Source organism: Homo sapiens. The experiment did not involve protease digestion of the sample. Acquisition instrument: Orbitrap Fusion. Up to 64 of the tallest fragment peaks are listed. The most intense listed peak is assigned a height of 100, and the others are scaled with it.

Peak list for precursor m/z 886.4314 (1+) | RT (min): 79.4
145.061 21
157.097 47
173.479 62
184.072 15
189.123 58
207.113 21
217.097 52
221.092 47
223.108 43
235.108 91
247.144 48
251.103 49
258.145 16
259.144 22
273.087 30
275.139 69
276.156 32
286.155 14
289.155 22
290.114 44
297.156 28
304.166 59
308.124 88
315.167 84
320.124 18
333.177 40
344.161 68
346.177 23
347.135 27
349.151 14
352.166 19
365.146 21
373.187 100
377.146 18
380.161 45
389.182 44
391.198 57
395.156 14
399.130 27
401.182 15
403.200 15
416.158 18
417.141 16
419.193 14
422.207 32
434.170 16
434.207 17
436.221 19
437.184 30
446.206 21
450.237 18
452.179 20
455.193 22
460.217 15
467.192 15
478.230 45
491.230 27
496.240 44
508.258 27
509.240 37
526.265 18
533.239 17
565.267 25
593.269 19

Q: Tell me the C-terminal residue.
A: Leucine or isoleucine, i.e. L/I.

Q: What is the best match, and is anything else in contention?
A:
* GVFSYGSGL - firm

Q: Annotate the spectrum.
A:
157.097 → b2+
189.123 → y2+
258.145 → y3-H2O+
276.156 → y3+
290.114 → int SYG-H2O
304.166 → b3+
308.124 → int SYG
315.167 → y4-H2O+
333.177 → y4+
365.146 → int YGSG
373.187 → b4-H2O+
391.198 → b4+
395.156 → int SYGS
455.193 → int FSYG
478.230 → y5-H2O+
496.240 → y5+
565.267 → y6-H2O+
593.269 → b6-H2O+

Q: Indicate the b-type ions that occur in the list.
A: b2, b3 and b4.

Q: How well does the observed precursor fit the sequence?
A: m/z (calc) = 886.4305; error = +1.0 ppm.